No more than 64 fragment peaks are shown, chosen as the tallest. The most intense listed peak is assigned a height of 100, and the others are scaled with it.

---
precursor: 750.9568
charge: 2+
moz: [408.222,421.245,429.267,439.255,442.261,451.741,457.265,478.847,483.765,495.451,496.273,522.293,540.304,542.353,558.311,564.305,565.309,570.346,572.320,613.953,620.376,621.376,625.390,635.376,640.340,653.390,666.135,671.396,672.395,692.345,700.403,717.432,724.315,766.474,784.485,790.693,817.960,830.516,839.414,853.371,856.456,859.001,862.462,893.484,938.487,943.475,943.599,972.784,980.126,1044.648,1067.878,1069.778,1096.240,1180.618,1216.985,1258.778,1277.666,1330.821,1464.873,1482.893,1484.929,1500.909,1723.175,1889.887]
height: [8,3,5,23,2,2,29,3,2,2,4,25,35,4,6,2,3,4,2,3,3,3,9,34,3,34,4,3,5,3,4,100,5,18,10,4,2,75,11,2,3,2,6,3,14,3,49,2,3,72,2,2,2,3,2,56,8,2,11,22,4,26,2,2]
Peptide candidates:
1. ELK[hydroxyisobutyryl]TILPLVNFK (confidence 90%)
Modifications: hydroxyisobutyrylation on K3
Calculated mass: 1499.8963 Da
Bond coverage: 7 of 11
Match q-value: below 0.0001
Source protein: 1-phosphatidylinositol 4,5-bisphosphate phosphodiesterase gamma-2 (Plcg2, Q8CIH5)
Protein's organism: Mus musculus
Neutral mass: 1499.899 Da
Residues whose order the peaks leave open: E1-L2, L8-V9, N10-K12
Annotation: 408.22 is y3; 429.27 is a3; 439.26 is b3-H2O; 457.27 is b3; 540.30 is b4-H2O; 542.35 is internal LK[hydroxyisobutyryl]TI; 558.31 is b4; 620.38 is y5; 621.38 is y10-NH3^2+; 653.39 is b5-H2O; 671.40 is b5; 700.40 is y6-NH3; 717.43 is y6; 766.47 is b6-H2O; 784.49 is b6; 830.52 is y7; 943.60 is y8; 1044.65 is y9; 1258.78 is y10; 1500.91 is precursor

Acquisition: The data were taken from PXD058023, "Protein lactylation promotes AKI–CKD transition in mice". This sample is of Mus musculus origin. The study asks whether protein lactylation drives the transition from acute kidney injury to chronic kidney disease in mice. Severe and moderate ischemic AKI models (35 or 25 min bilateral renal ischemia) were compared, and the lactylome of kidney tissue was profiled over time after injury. Recorded for this sample: material: kidney. Digestion was done with trypsin. Acquisition was done on timsTOF Pro. Charge deconvolution was applied to those fragments whose charge was readable.